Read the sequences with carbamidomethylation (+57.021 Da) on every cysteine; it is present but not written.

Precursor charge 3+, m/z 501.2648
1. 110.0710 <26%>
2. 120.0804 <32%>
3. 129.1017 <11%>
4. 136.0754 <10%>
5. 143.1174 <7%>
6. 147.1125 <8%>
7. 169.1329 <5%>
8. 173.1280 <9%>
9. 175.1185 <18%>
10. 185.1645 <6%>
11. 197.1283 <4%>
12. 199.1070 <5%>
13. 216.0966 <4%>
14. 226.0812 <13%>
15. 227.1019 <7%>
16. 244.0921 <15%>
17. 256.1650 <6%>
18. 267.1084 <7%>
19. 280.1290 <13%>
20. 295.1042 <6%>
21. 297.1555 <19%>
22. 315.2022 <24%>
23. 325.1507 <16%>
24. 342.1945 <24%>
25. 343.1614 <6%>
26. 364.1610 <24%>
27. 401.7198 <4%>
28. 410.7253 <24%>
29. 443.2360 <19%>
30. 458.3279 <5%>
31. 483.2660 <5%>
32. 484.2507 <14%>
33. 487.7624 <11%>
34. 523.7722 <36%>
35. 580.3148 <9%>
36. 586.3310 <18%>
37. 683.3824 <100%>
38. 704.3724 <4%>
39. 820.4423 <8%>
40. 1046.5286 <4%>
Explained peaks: {"175.12": "y1 +R", "586.33": "y5", "683.38": "y6 +P", "342.19": "y6^2", "820.44": "y7 +H", "410.73": "y7^2", "1046.53": "y9 +PE", "523.77": "y9^2", "580.31": "y10^2 +L", "244.09": "b2 +EN", "343.16": "b3 +V", "401.72": "y7-H2O^2", "226.08": "b2-H2O", "325.15": "b3-H2O", "216.10": "a2", "199.11": "int(PE-CO)", "227.10": "int(PE)", "267.11": "int(EH)", "364.16": "int(PEH)", "110.07": "H immonium"}
Sequence: ENVLPEHPPSVQR (99%)
PTMs: none; Molecular formula: C65H104N20O21; Error: +2.7 ppm; Explained intensity: 63%; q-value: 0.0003; Residues whose order the peaks leave open: E1-N2, P5-E6, P9-Q12

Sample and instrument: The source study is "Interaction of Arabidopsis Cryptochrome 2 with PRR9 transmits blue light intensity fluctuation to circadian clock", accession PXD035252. The sample material stems from Arabidopsis thaliana. The peptides result from digestion with trypsin. Spectra were recorded on Orbitrap Fusion Lumos using HCD fragmentation.